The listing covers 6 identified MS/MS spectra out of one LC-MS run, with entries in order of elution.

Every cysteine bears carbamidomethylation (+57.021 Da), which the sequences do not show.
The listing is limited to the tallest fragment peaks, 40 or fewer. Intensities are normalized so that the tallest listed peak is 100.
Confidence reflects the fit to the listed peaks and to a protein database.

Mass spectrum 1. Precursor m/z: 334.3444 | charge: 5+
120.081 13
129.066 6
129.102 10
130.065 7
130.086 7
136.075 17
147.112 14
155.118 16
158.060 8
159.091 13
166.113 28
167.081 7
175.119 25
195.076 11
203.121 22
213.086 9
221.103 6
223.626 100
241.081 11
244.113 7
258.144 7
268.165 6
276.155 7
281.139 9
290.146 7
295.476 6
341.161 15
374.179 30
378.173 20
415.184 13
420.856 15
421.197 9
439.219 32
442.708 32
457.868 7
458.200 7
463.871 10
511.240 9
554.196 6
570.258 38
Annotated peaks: y1+ +R at 175.119, y2++ +R at 166.113, y3++ +D at 223.626, y4++ +D at 281.139, y5++ +W at 374.179, y6++ +H at 442.708, y6+++ at 295.476, y7++ +H at 511.240, y7+++ at 341.161, internal HWDD at 554.196, immonium W at 159.091
Suggested sequence: MEEEQHHWDDRR (99%)
Organism: Homo sapiens

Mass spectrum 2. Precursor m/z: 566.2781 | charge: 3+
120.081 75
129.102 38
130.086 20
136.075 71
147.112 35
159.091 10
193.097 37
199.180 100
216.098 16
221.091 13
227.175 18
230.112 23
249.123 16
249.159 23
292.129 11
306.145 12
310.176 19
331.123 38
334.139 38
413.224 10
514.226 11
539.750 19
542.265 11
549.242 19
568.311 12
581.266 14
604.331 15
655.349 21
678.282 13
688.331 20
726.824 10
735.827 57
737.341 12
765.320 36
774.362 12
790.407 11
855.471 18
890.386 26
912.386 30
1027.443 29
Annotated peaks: y1+ +K at 147.112, y2+ +Y at 310.176, y5+ +TYN at 688.331, y7+ +SN(deam) at 890.386, y8+ +H at 1027.443, y8++ at 514.226, y12++ at 735.827, b2+ +LI at 227.175, y1-H2O+ at 129.102, y1-NH3+ at 130.086, y12-H2O++ at 726.824, b7-NH3+ at 790.407, a2+ at 199.180, internal SQ at 216.098, internal SQD at 331.123, immonium Y at 136.075
Suggested sequence: LISQDIHSN(deam)TYNYK (85%)
Organism: Homo sapiens

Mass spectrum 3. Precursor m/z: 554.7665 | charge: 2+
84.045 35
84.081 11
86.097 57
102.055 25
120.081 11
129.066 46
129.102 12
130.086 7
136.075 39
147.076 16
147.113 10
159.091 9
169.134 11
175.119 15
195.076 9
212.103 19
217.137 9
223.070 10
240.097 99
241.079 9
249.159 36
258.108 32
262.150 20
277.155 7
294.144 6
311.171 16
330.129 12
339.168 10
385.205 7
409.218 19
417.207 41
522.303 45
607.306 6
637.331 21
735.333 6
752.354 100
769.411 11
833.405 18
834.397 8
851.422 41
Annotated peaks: y1+ +R at 175.119, y2+ +S at 262.150, y3+ +F at 409.218, y4+ +L at 522.303, y5+ +D at 637.331, y6+ +N(deam) at 752.354, y7+ +V at 851.422, b2+ +EQ at 258.108, y6-NH3+ at 735.333, y7-H2O+ at 833.405, y7-NH3+ at 834.397, y7-H2O++ at 417.207, b2-H2O+ at 240.097, b2-NH3+ at 241.079, b3-H2O+ at 339.168, a1+ at 102.055, internal VN(deam)D at 330.129, immonium E-H2O at 84.045, immonium L/I at 86.097, immonium F at 120.081
Suggested sequence: EQVN(deam)DLFSR (99%)

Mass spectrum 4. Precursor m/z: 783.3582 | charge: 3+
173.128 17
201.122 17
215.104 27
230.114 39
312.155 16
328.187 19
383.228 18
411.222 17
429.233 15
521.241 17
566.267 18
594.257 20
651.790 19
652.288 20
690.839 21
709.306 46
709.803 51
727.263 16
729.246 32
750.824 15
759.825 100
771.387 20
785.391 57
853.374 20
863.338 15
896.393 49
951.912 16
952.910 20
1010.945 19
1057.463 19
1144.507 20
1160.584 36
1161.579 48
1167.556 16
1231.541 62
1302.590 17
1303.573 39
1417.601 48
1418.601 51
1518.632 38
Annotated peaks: y4+ at 521.241, y6+ +HL at 771.387, y9+ +GND at 1057.463, y10+ +S at 1144.507, y11+ +S at 1231.541, y12+ +A at 1302.590, y12++ at 651.790, y13+ +N(deam) at 1417.601, y13++ at 709.306, y14+ +T at 1518.632, y14++ at 759.825, y17++ +SSV at 896.393, y19++ +TQ at 1010.945, b2+ +VD at 215.104, b3+ +L at 328.187, b4+ +T at 429.233, y14-H2O++ at 750.824, y18-NH3++ at 951.912, b4-H2O+ at 411.222, internal VT-CO at 173.128, internal VT at 201.122, internal TQ at 230.114, y12++ isotope at 652.288, y13++ isotope at 709.803, y13+ isotope at 1418.601
Suggested sequence: VDLTQSSVTN(deam)ASSGNDHLNMEK (99%)
Organism: Homo sapiens

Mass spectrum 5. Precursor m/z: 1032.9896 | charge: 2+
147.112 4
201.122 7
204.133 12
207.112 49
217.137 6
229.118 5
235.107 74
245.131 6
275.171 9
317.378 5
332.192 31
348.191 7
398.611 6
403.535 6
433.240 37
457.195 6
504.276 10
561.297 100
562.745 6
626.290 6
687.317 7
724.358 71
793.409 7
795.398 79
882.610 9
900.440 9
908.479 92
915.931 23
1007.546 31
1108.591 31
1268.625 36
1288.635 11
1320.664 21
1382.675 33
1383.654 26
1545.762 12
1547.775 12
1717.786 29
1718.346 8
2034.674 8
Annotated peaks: y1+ +K at 147.112, y2+ +G at 204.133, y3+ +A at 275.171, y4+ +G at 332.192, y5+ +T at 433.240, y6+ +A at 504.276, y7+ +G at 561.297, y8+ +Y at 724.358, y9+ +A at 795.398, y10+ +L at 908.479, y11+ +V at 1007.546, y12+ +T at 1108.591, y13+ +C at 1268.625, y14+ +N at 1382.675, y17+ +N(deam)GY at 1717.786, y18++ +L at 915.931, b2+ +SF at 235.107, b3+ +L at 348.191, a2+ at 207.112, internal TV at 201.122, internal LN(deam) at 229.118
Suggested sequence: SFLN(deam)GYNCTVLAYGATGAGK (85%); SFLNGYN(deam)CTVLAYGATGAGK (15%)
The doubt is over which residue is modified.
Organism: Homo sapiens

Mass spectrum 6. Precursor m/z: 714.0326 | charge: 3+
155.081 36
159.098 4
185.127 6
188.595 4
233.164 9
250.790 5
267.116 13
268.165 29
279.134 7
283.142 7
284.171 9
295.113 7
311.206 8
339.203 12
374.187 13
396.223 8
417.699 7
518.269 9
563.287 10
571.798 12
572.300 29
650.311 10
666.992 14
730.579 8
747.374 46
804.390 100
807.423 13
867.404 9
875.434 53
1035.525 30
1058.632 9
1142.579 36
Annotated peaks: y5+ at 563.287, y6+ +S at 650.311, y7+ +P at 747.374, y7++ at 374.187, y8+ +G at 804.390, y9+ +A at 875.434, y12+ +PGL at 1142.579, y12++ at 571.798, b2+ +MY at 295.113, b7-H2O+ at 867.404, a2+ at 267.116, internal PG at 155.081, internal LA at 185.127, internal LPG at 268.165, internal PGLA at 339.203, internal PGLAG at 396.223
Suggested sequence: MYFTQTLLPGLAGPSGEMVK (90%)
Organism: Homo sapiens

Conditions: Sample source (organism): Homo sapiens. Sample conditions: strain: K562; treatment: none (nuclear proteome); extract: nuclear extract, FASP digest; method: label-free, SAX fractionation; fraction: SAX pH 6. Peptides were produced with trypsin as the protease. Tandem mass spectra were obtained by HCD.